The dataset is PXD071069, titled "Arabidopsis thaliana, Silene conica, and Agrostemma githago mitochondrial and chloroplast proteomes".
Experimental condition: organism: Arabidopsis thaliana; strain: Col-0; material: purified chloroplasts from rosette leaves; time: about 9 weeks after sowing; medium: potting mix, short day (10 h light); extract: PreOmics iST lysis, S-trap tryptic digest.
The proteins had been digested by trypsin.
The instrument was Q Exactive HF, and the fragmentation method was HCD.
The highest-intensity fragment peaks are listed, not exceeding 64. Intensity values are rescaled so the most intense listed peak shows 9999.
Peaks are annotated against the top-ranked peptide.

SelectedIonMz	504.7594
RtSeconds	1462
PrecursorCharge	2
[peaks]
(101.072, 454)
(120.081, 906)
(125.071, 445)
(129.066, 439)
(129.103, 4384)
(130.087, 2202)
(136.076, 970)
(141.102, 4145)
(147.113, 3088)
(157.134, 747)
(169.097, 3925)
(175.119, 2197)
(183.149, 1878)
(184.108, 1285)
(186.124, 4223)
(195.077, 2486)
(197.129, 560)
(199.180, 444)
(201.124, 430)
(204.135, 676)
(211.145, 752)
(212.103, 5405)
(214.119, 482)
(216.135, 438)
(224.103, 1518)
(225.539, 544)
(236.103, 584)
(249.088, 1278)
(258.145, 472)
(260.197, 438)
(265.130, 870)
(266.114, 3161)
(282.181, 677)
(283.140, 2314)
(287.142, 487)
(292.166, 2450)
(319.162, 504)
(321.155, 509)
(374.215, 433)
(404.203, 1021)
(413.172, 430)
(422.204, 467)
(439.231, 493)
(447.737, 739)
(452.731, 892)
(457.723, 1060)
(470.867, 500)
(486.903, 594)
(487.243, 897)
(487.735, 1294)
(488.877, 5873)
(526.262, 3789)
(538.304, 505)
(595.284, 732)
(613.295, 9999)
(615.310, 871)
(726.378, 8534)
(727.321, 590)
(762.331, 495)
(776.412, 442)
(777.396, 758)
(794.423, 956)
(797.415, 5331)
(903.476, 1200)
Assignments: y1 175.119 | y3 439.231 | y4 526.262 | y5 613.295 | y6 726.378 | y7 797.415 | y8²⁺ 447.737 | b2 212.103 | b3 283.140 | y2-NH3 321.155 | y3-NH3 422.204 | y5-H2O 595.284 | b2-NH3 195.077 | b3-H2O 265.130 | b3-NH3 266.114 | a2 184.108 | internal PA-CO 141.102 | internal PA 169.097 | internal LS 201.124 | internal PAL 282.181 | imm(Y) 136.076
Best candidate: NPALSSTYR
Match probability: 99%
Modified residues: none
Molecular formula: C43H69N13O15
Calculated mass: 1007.5036 Da
Precursor mass error: +0.6 ppm
Intensity explained: 54%
Bond coverage: 7 of 8
Order taken from the database: T7-Y8